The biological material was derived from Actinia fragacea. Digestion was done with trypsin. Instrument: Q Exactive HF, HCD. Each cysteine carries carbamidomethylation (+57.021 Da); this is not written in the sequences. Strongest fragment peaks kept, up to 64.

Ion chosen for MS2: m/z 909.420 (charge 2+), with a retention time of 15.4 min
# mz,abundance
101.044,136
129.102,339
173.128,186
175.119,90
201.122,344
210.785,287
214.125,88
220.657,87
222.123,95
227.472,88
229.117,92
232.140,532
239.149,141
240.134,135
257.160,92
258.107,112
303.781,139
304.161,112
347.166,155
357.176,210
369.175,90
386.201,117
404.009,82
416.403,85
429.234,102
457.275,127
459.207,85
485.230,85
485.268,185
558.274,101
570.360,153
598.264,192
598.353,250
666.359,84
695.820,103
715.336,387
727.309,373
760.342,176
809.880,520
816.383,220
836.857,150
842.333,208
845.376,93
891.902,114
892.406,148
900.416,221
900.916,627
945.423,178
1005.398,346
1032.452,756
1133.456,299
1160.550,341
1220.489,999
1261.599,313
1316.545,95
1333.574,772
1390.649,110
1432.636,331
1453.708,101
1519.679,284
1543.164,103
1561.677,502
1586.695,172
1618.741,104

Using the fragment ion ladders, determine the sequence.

The precursor sits at m/z 909.420 with charge 2+, so the neutral mass is 1816.825 Da.

y ladder, starting at 19.018 for water plus a proton, read from the C-terminus:
y1 175.119: +156.101 = R
y2 232.140: +57.021 = G
y3 347.166: +115.026 = D
y5 598.264: +251.098 = perhaps H + N (order unknown)
y6 727.309: +129.045 = E
y7 842.333: +115.024 = D
y8 1005.398: +163.065 = Y
y9 1133.456: +128.058 = Q
y10 1220.489: +87.033 = S
y11 1333.574: +113.085 = L/I
y12 1432.636: +99.062 = V
y13 1561.677: +129.041 = E
The whole peptide (MH+) lies 256.16 above the last y ion, matching perhaps K + Q (order unknown)

With a proton (1.007) as the starting point, the b ladder from the N-terminus reads:
b2 257.160: +256.153 = perhaps K + Q (order unknown)
b3 386.201: +129.041 = E
b4 485.268: +99.067 = V
b5 598.353: +113.085 = L/I
b? 1586.695: +988.342 = residues left unassigned
Remaining mass between the last b ion and MH+ - H2O: 213.13 = perhaps G + R, or N + V (order unknown)

Sequence with mass gaps: <256.153>EVLSQYDE<251.098>DGR. Any L could be I.

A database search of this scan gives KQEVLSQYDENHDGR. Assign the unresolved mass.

KQ weighs 256.154, for the gap of 256.153.
NH weighs 251.102, for the gap of 251.098.
Peptide mass: 1816.834 Da (calculated).

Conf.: 99%
Peak identities:
173.128,LS-CO internal
175.119,y1
201.122,LS internal
229.117,EV internal
232.140,y2
239.149,b2-H2O
240.134,b2-NH3
257.160,b2
258.107,QE internal
347.166,y3
357.176,QEV internal
369.175,b3-NH3
386.201,b3
429.234,EVLS internal
457.275,a4
485.268,b4
570.360,a5
598.264,y5
598.353,b5
727.309,y6
836.857,y14-NH3(2+)
842.333,y7
845.376,y14(2+)
900.416,p-H2O(2+)
900.916,p-NH3(2+)
1005.398,y8
1133.456,y9
1220.489,y10
1316.545,y11-NH3
1333.574,y11
1432.636,y12
1561.677,y13
1586.695,b13